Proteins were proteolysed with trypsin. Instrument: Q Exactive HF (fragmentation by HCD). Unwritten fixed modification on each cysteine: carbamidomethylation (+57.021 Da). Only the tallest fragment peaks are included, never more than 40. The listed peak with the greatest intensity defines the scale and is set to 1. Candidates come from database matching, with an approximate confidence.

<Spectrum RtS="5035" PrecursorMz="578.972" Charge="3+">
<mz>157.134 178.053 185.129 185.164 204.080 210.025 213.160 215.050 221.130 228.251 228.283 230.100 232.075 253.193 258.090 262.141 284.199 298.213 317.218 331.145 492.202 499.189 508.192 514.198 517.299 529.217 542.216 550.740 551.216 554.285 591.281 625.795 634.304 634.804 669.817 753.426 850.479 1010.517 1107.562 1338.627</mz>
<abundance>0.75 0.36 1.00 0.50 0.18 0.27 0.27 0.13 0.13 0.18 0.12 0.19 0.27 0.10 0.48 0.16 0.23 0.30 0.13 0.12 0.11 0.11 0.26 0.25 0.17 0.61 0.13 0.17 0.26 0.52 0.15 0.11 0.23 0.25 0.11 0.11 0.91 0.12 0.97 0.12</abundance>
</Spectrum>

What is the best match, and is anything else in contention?
LALVACPCPHVAEGLK
Match probability: 0.99

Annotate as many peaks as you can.
ion	m/z
a2+	157.134
b2+	185.129
internal LV-CO	185.164
internal AC-CO	204.080
internal LV	213.160
internal AC	232.075
internal CP	258.090
internal ALV	284.199
b3+	298.213
y3+	317.218
internal VAC	331.145
internal PCPH	492.202
y5+	517.299
y10++	554.285
y11++	634.304
y11++ isotope	634.804
y12++	669.817
y7+	753.426
y8+	850.479
y9+	1010.517
y10+	1107.562
y12+	1338.627